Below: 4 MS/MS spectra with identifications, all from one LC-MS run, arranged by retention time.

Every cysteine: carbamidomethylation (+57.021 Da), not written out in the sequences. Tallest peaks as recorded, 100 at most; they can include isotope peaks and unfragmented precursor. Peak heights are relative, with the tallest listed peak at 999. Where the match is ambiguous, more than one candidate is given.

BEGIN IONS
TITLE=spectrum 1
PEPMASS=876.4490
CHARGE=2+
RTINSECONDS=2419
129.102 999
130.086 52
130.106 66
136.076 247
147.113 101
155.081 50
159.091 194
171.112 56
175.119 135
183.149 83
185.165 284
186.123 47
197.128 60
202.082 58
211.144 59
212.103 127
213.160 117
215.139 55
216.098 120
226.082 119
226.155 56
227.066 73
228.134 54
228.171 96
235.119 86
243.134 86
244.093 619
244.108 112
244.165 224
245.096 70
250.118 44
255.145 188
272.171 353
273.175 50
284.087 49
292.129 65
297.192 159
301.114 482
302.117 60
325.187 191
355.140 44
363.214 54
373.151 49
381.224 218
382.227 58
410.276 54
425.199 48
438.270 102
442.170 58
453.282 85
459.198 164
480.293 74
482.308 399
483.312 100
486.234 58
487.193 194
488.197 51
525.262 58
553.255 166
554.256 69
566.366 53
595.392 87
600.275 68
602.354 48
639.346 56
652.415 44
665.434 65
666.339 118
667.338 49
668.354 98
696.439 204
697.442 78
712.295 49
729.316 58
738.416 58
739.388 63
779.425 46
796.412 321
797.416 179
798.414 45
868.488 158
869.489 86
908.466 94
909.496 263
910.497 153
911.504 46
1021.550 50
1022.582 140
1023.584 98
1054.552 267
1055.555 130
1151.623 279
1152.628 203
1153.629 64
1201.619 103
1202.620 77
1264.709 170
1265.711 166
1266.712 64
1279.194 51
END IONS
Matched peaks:
* 129.102 = y1-H2O
* 244.093 = b2
* 301.114 = b3
* 796.412 = y8
* 1151.623 = y11
* 909.496 = y9
* 244.165 = y2
* 381.224 = y3
* 1152.628 = y11 13C
* 487.193 = b4
* 159.091 = imm(W)
* 797.416 = y8 13C
* 1264.709 = y12
* 1265.711 = y12 13C
* 459.198 = a4
* 910.497 = y9 13C
* 1022.582 = y10
* 216.098 = a2
* 226.082 = b2-H2O
* 147.113 = y1
* 668.354 = y6
* 1023.584 = y10 13C
* 480.293 = y4
* 227.066 = b2-NH3
* 245.096 = b2 13C
* 600.275 = b5
* 130.106 = y1-H2O 13C
* 1153.629 = y11 13C2
* 1266.712 = y12 13C2
* 739.388 = y7
* 302.117 = b3 13C
* 729.316 = b6
* 382.227 = y3 13C
* 486.234 = int(EGWI)
* 226.155 = y2-H2O
* 363.214 = y3-H2O
* 130.086 = y1-NH3
* 488.197 = b4 13C
* 712.295 = b6-NH3
* 373.151 = int(EGW)
* 284.087 = b3-NH3
* 425.199 = int(GMVH)
* 911.504 = y9 13C2
* 798.414 = y8 13C2
* 355.140 = int(EGW-H2O)
Top hit: NEGWIEILGAGMVHPK picked at isotope +1 (0.99)
Backbone bonds with an ion: 13 of 15
Neutral mass: 1750.883 Da (M+1 peak)

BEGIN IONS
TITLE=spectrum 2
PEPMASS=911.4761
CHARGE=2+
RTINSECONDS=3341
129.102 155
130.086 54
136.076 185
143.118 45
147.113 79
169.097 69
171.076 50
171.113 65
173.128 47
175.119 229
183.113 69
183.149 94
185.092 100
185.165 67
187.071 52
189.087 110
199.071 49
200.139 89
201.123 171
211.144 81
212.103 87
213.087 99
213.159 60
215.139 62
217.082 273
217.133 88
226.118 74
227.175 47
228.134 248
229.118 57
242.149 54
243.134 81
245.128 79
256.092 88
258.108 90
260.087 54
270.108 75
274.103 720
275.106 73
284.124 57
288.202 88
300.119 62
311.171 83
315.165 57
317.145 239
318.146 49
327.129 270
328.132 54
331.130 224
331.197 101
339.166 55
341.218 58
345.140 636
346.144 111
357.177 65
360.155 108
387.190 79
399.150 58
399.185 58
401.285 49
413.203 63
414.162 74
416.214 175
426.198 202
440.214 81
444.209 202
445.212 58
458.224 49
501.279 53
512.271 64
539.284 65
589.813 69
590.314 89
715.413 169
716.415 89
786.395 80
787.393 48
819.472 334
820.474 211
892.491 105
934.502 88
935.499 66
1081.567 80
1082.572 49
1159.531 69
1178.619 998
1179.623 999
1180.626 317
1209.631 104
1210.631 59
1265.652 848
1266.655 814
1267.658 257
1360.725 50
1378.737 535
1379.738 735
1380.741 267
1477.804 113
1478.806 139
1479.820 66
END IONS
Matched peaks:
* 1179.623 = y9 13C
* 1178.619 = y9
* 1265.652 = y10
* 1266.655 = y10 13C
* 1379.738 = y11 13C
* 274.103 = b3
* 345.140 = b4
* 1378.737 = y11
* 819.472 = y6
* 1180.626 = y9 13C2
* 217.082 = b2
* 327.129 = b4-H2O
* 1380.741 = y11 13C2
* 1267.658 = y10 13C2
* 228.134 = int(GAV)
* 317.145 = a4
* 175.119 = y1
* 820.474 = y6 13C
* 426.198 = b5-H2O
* 444.209 = b5
* 416.214 = a5
* 201.123 = int(LS)
* 715.413 = y5-NH3
* 1478.806 = y12 13C
* 1477.804 = y12
* 346.144 = b4 13C
* 189.087 = a2
* 360.155 = int(PFD)
* 185.092 = int(SP)
* 258.108 = int(EGA)
* 716.415 = y5-NH3 13C
* 590.314 = y9(2+) 13C
* 256.092 = b3-H2O
* 217.133 = int(PF-CO)
* 288.202 = y2
* 934.502 = y7
* 1081.567 = y8
* 245.128 = int(PF)
* 275.106 = b3 13C
* 589.813 = y9(2+)
* 183.113 = int(LS-H2O)
* 185.165 = int(VL-CO)
* 935.499 = y7 13C
* 1479.820 = y12 13C2
* 171.113 = int(AV)
* 539.284 = b6-H2O
* 357.177 = int(EGAV)
* 213.159 = int(VL)
* 341.218 = int(GAVL)
* 445.212 = b5 13C
* 328.132 = b4-H2O 13C
* 187.071 = int(EG)
* 1360.725 = y11-H2O
* 318.146 = a4 13C
* 401.285 = y3
* 1082.572 = y8 13C
* 199.071 = b2-H2O
* 227.175 = int(LI)
* 173.128 = int(LS-CO)
* 143.118 = int(AV-CO)
Top hit: SEGAVLSPFDSW[Dioxidation]LILR (0.85) or other (0.15)
Precursor error: +3.7 ppm
Backbone bonds with an ion: 12 of 15
Neutral mass: 1820.938 Da

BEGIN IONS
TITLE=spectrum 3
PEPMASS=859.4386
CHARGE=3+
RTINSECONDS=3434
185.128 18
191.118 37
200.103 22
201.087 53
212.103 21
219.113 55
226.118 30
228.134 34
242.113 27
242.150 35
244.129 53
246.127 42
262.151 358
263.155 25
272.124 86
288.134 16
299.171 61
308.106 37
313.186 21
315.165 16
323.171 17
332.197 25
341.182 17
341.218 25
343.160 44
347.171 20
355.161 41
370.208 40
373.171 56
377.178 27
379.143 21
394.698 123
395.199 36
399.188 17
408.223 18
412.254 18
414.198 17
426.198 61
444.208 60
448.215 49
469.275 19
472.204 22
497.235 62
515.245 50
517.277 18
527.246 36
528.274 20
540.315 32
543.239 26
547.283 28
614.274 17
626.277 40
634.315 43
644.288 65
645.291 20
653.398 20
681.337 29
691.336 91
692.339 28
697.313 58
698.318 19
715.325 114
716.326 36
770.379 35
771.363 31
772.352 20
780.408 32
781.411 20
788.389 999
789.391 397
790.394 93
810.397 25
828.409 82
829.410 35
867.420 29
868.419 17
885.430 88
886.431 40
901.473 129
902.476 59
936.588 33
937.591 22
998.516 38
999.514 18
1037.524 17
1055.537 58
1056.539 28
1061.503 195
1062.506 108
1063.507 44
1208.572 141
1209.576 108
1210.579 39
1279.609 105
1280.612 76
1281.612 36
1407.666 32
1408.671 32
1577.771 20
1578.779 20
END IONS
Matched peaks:
* 788.389 = y8
* 789.391 = y8 13C
* 262.151 = y2
* 1061.503 = y10
* 1208.572 = y11
* 901.473 = y9
* 394.698 = y8(2+)
* 715.325 = b8
* 1062.506 = y10 13C
* 1209.576 = y11 13C
* 1279.609 = y12
* 790.394 = y8 13C2
* 691.336 = y7
* 885.430 = b10
* 272.124 = int(AAE)
* 828.409 = b9
* 1280.612 = y12 13C
* 644.288 = b7
* 497.235 = b6-H2O
* 426.198 = b5-H2O
* 299.171 = int(GLQ)
* 444.208 = b5
* 902.476 = y9 13C
* 697.313 = b8-H2O
* 1055.537 = b12
* 373.171 = b4
* 219.113 = int(AF)
* 244.129 = b3
* 201.087 = int(AE)
* 515.245 = b6
* 448.215 = y4
* 343.160 = int(AAEA)
* 1063.507 = y10 13C2
* 634.315 = y6
* 355.161 = b4-H2O
* 370.208 = int(GLQA)
* 886.431 = b10 13C
* 626.277 = b7-H2O
* 1210.579 = y11 13C2
* 998.516 = b11
* 191.118 = int(AF-CO)
* 308.106 = int(FC)
* 527.246 = int(PGSVAD)
* 1281.612 = y12 13C2
* 395.199 = y8(2+) 13C
* 716.326 = b8 13C
* 770.379 = y8-H2O
* 829.410 = b9 13C
* 242.150 = int(LQ)
* 228.134 = int(GIG)
* 1407.666 = y13
* 1408.671 = y13 13C
* 771.363 = y8-NH3
* 226.118 = b3-H2O
* 867.420 = b10-H2O
* 692.339 = y7 13C
* 1056.539 = b12 13C
* 547.283 = y5
* 377.178 = y3
* 242.113 = int(PGS)
* 810.397 = b9-H2O
* 263.155 = y2 13C
* 341.218 = int(IGIG)
* 200.103 = int(QA)
* 379.143 = int(AFC)
* 313.186 = int(LQA)
* 645.291 = b7 13C
* 1577.771 = y15
* 1578.779 = y15 13C
* 347.171 = int(QAF)
* 698.318 = b8-H2O 13C
* 999.514 = b11 13C
* 412.254 = int(IGLQ)
* 185.128 = int(AI)
* 1037.524 = b12-H2O
* 341.182 = int(PGSV)
* 868.419 = b10-H2O 13C
* 315.165 = int(GSVA)
Top hit: TAAEAAEAIGIGLQAFCIPGSVADSR picked at isotope +1 (0.99)
Backbone bonds with an ion: 22 of 25
Neutral mass: 2575.294 Da (M+1 peak)

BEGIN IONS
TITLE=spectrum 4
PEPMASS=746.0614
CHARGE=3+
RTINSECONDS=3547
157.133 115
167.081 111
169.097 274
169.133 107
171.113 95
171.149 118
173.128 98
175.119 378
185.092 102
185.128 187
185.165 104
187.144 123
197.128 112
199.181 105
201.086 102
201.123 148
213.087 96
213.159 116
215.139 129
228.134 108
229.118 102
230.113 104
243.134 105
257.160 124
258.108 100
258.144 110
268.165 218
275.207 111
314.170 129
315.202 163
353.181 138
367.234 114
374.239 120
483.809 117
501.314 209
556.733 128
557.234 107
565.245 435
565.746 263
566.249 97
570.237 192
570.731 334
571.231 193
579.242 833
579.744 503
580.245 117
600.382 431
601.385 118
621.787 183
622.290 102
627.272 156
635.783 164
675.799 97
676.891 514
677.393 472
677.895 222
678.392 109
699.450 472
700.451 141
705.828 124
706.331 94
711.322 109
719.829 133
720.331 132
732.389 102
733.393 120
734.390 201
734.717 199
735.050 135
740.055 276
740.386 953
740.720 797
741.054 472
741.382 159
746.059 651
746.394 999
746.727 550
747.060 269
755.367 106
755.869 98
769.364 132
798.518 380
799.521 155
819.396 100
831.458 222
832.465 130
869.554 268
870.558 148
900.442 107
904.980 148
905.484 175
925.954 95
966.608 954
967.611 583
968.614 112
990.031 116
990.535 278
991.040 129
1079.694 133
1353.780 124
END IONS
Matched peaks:
* 746.394 = parent(3+) 13C
* 966.608 = y9
* 740.386 = parent-NH3(3+)
* 740.720 = parent-NH3(3+) 13C
* 746.059 = parent(3+)
* 967.611 = y9 13C
* 746.727 = parent(3+) 13C2
* 699.450 = y6
* 741.054 = parent-NH3(3+) 13C2
* 600.382 = y5
* 798.518 = y7
* 175.119 = y1
* 740.055 = parent-H2O(3+)
* 747.060 = parent(3+) 13C3
* 869.554 = y8
* 268.165 = int(PAV)
* 501.314 = y4
* 905.484 = y17(2+) 13C
* 741.382 = parent-NH3(3+) 13C3
* 799.521 = y7 13C
* 870.558 = y8 13C
* 904.980 = y17(2+)
* 700.451 = y6 13C
* 1079.694 = y10
* 257.160 = y2-NH3
* 601.385 = y5 13C
* 483.809 = y9(2+)
* 990.031 = y19(2+)
* 367.234 = int(PAVV)
* 968.614 = y9 13C2
* 258.144 = int(GLS)
* 230.113 = a2
* 258.108 = b2
Top hit: QEGLSYLAGAELPAVVVNIVR + a calcium ion in place of two protons (+37.947 Da) (site open) (0.90)
Neutral mass: 2235.162 Da

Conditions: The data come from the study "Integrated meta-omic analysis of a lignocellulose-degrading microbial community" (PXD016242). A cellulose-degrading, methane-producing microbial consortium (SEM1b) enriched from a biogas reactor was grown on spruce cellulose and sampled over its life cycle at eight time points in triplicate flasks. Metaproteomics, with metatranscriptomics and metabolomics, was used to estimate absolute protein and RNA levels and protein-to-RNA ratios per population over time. The peptides result from digestion with trypsin. Data were collected with HCD fragmentation on Q Exactive.